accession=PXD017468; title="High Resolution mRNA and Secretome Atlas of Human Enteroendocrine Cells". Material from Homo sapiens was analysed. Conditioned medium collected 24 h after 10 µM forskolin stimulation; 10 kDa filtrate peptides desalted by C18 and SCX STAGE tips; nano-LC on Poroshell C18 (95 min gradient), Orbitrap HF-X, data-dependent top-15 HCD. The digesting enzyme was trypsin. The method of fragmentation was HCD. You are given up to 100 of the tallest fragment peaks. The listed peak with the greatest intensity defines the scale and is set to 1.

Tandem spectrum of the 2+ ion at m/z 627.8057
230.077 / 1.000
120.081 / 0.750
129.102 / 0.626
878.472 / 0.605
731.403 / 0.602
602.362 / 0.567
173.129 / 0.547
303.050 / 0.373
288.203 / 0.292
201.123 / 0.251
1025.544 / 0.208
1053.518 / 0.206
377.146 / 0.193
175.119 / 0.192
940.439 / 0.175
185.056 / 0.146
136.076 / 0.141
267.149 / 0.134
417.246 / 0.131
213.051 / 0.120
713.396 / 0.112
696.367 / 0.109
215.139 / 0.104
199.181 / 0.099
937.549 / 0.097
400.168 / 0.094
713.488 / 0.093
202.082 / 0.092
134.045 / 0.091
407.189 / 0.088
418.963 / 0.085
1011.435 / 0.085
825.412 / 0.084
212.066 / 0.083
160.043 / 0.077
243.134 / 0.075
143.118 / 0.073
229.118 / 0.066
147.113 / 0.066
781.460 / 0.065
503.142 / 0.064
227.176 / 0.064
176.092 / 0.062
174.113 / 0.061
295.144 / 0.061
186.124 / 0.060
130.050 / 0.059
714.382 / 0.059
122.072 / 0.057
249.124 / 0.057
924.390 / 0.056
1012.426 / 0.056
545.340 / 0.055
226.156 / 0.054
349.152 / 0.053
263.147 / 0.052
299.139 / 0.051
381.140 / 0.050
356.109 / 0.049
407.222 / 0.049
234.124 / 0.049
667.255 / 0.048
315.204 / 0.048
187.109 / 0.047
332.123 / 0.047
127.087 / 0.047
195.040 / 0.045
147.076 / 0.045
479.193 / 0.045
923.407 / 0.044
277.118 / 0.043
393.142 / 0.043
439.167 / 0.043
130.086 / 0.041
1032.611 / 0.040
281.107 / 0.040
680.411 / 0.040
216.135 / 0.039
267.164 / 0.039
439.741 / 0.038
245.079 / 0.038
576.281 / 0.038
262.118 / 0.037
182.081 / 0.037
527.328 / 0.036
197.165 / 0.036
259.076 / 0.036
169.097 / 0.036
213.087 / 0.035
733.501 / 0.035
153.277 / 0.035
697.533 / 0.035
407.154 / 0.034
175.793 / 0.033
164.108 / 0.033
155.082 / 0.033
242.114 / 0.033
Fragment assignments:
ion	m/z
imm. F	120.081
y1	175.119
internal GK	186.124
a2	202.082
b2-H2O	212.066
b2-NH3	213.051
internal EL-CO	215.139
b2	230.077
internal NF-CO	234.124
internal EL	243.134
internal FE-CO	249.124
internal NF	262.118
internal FF-CO	267.149
internal FE	277.118
y2	288.203
internal FF	295.144
a3	349.152
b3	377.146
y3	417.246
y7 2+	439.741
y4-H2O	527.328
y4	545.340
y5	602.362
y6-H2O	713.396
y6-NH3	714.382
y6	731.403
y7	878.472
y8	1025.544
First choice: DNFFEGKELR
Assignment confidence: fairly high, 90%
Modifications: none | Monoisotopic mass: 1253.6041 Da | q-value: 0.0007